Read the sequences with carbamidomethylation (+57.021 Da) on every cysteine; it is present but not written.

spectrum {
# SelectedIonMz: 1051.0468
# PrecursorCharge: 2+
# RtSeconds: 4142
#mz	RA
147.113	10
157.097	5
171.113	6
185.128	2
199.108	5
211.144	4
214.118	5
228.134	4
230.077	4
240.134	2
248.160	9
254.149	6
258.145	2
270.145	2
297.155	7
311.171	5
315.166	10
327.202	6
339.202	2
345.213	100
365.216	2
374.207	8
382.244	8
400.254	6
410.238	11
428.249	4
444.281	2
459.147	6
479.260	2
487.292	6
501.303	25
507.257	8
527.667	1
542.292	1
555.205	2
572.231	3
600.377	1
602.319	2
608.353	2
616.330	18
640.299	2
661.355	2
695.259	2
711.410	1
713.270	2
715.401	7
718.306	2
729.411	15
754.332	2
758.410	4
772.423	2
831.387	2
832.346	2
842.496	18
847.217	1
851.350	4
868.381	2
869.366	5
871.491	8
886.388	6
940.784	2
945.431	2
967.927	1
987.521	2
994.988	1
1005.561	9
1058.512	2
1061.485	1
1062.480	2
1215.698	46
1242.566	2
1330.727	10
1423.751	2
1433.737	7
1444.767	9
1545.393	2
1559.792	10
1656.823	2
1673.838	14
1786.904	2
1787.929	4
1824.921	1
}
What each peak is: 147.113 (y1 +K), 248.160 (y2 +T), 345.213 (y3 +P), 444.281 (y4 +V), 501.303 (y5 +G), 616.330 (y6 +D), 729.411 (y7 +I), 842.496 (y8 +I), 1005.561 (y9 +Y), 1215.698 (y11 +PL), 608.353 (y11^2), 1330.727 (y12 +D), 1444.767 (y13 +N), 1559.792 (y14 +D), 1673.838 (y15 +N), 157.097 (b2 +GV), 214.118 (b3 +G), 315.166 (b4 +T), 428.249 (b5 +L), 542.292 (b6 +N), 886.388 (b9 +DND), 327.202 (y3-H2O), 711.410 (y7-H2O), 1656.823 (y15-NH3), 297.155 (b4-H2O), 410.238 (b5-H2O), 640.299 (b7-NH3), 754.332 (b8-NH3), 868.381 (b9-H2O), 869.366 (b9-NH3), 1242.566 (b12-NH3), 400.254 (a5), 171.113 (PT-CO internal), 199.108 (PT internal), 211.144 (PL internal), 228.134 (LN internal), 230.077 (ND internal), 240.134 (VGT-H2O internal), 254.149 (GVP internal), 258.145 (VGT internal), 374.207 (PLY internal), 459.147 (NDND internal), 487.292 (PLYI internal), 600.377 (PLYII internal), 715.401 (PLYIID internal)
Sequences that fit:
- GVGTLNDNDPLYIIDGVPTK (firm, 99%)
Error: +2.4 ppm
Explained intensity: 81%
Cleavages seen: 17 of 19
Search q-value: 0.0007

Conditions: Enzyme used for proteolysis: trypsin. Data acquired on Q Exactive HF.